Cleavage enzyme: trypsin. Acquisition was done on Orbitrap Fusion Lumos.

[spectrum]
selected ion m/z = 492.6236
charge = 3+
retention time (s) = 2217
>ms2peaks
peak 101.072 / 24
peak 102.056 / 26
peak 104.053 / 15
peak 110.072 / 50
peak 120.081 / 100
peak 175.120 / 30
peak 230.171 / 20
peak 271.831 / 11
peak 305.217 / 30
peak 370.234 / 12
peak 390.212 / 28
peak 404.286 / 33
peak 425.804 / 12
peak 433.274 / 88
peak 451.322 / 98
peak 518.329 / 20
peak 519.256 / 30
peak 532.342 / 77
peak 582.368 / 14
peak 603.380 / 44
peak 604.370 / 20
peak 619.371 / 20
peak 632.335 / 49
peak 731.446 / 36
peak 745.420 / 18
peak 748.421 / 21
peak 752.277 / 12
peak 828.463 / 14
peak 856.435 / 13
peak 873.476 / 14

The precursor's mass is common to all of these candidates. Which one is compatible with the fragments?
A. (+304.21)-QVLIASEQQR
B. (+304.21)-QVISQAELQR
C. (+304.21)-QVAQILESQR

C, peptide (+304.21)-QVAQILESQR. b and y ions matched in the spectrum: 3 for A, 3 for B and 10 for C.

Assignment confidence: 99%
Fragment ions:
Imm-Q: 101.072
Imm-E: 102.056
y1: 175.120
cleaved tag: 305.217
y3: 390.212
b1: 433.274
y4: 519.256
b2: 532.342
b3: 603.380
y5: 632.335
b4: 731.446
y6: 745.420
y7: 873.476